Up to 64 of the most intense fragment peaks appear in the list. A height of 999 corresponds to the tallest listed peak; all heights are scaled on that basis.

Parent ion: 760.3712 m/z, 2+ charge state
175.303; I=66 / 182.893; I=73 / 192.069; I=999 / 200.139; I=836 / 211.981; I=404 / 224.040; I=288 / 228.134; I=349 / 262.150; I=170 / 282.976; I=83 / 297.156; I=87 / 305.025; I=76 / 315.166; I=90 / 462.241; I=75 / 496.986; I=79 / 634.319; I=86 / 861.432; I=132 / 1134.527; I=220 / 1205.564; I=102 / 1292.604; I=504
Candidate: NLSASGENLTAAESR
Certainty: 0.90
Not ruled out: none close
PTMs: none
Formula: C60H102N20O26
Backbone bonds with an ion: 6 of 14
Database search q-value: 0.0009
Organism: Bacillus subtilis
Precursor neutral mass: 1518.728 Da
Fragment ions: 200.139 -> a2, 1292.604 -> y13, 228.134 -> b2, 1134.527 -> y11, 262.150 -> y2, 861.432 -> y8, 1205.564 -> y12, 315.166 -> b3, 297.156 -> b3-H2O, 634.319 -> y6

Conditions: The material is from Bacillus subtilis subsp. subtilis str. 168. Recorded for this sample: strain: 168. The proteins underwent trypsin digestion. Source instrument: Q Exactive.